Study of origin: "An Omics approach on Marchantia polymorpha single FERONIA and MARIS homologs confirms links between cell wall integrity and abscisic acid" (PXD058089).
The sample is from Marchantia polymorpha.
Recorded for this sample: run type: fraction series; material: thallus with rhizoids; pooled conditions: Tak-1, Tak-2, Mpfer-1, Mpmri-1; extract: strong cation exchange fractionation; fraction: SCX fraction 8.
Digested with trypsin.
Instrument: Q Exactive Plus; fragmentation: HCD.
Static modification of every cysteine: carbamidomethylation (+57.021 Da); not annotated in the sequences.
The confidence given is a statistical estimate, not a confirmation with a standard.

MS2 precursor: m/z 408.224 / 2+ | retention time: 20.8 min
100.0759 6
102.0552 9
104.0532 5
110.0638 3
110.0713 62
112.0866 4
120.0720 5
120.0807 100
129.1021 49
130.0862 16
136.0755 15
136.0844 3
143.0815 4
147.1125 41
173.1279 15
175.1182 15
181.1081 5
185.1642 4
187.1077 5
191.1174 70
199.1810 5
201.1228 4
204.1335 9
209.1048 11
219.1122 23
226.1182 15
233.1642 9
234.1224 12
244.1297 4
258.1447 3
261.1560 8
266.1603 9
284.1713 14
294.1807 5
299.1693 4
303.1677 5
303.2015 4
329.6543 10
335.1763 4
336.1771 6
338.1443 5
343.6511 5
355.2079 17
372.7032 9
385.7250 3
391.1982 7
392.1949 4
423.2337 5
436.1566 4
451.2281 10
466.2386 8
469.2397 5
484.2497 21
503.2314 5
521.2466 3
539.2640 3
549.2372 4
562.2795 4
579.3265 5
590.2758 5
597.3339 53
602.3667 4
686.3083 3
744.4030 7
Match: AFLEAHK, 99%
Formula: C38H58N10O10; Calculated monoisotopic mass: 814.4337 Da; Cleavages seen: 6 of 6; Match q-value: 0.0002; Protein: Uncharacterized protein (AXG93_1865s1270, A0A176WGR3); Protein positions: 832-838; Species: Marchantia polymorpha; Observed mass: 814.433 Da; Order not shown by the fragments: none
Marked peaks:
100.0759 6 ?
102.0552 9 immonium E
104.0532 5 ?
110.0638 3 ?
110.0713 62 immonium H
112.0866 4 ?
120.0720 5 ?
120.0807 100 immonium F
129.1021 49 y1-H2O
130.0862 16 y1-NH3
136.0755 15 ?
136.0844 3 ?
143.0815 4 ?
147.1125 41 y1
173.1279 15 ?
175.1182 15 ?
181.1081 5 AH-CO internal
185.1642 4 ?
187.1077 5 ?
191.1174 70 a2
199.1810 5 ?
201.1228 4 ?
204.1335 9 ?
209.1048 11 AH internal
219.1122 23 b2
226.1182 15 ?
233.1642 9 ?
234.1224 12 ?
244.1297 4 ?
258.1447 3 ?
261.1560 8 ?
266.1603 9 y2-H2O
284.1713 14 y2
294.1807 5 ?
299.1693 4 y5 2+
303.1677 5 ?
303.2015 4 ?
329.6543 10 ?
335.1763 4 ?
336.1771 6 ?
338.1443 5 EAH internal
343.6511 5 ?
355.2079 17 y3
372.7032 9 y6 2+
385.7250 3 ?
391.1982 7 ?
392.1949 4 ?
423.2337 5 ?
436.1566 4 ?
451.2281 10 LEAH internal
466.2386 8 y4-H2O
469.2397 5 ?
484.2497 21 y4
503.2314 5 ?
521.2466 3 ?
539.2640 3 ?
549.2372 4 ?
562.2795 4 ?
579.3265 5 y5-H2O
590.2758 5 ?
597.3339 53 y5
602.3667 4 ?
686.3083 3 ?
744.4030 7 y6